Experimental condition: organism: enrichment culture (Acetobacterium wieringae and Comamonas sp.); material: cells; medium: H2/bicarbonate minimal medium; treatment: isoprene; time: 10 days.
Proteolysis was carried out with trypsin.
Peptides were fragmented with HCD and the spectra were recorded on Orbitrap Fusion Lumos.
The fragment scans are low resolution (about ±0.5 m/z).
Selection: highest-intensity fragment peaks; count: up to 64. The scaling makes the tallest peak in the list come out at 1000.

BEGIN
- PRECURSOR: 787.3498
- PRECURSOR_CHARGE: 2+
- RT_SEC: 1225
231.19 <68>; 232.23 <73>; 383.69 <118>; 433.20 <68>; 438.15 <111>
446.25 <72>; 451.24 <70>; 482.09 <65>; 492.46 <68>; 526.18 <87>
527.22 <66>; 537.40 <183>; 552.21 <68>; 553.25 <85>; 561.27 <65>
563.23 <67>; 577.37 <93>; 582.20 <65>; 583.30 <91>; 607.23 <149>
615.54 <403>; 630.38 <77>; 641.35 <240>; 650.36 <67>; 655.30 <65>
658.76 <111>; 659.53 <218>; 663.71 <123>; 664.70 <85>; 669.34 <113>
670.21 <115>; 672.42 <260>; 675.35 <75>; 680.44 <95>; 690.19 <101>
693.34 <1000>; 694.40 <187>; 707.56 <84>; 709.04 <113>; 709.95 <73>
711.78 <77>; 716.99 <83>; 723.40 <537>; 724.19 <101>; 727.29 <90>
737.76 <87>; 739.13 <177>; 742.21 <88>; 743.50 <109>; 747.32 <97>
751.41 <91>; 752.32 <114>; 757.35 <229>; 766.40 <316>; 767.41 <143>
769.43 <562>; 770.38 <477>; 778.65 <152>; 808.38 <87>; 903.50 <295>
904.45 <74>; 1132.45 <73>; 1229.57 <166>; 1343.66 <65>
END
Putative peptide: VMNPNDHPHGGGEGR - 99%
Formula: C63H96N24O22S
Calculated mass: 1572.6852 Da
Error: -0.1 ppm
Explained intensity: 26%
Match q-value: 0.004
Measured neutral mass: 1572.685 Da
Termini: one end was not made by the enzyme
Stretches of unproven order: N5-D6, H9-E13, G14-R15
Fragment assignments:
- 232.23: y2
- 669.34: y7
- 766.40: y8
- 383.69: y8++
- 903.50: y9
- 1132.45: y11
- 1229.57: y12
- 615.54: y12++
- 1343.66: y13
- 672.42: y13++
- 737.76: y14++
- 231.19: b2
- 808.38: b7
- 778.65: prec-H2O++
- 767.41: y8 isotope
- 904.45: y9 isotope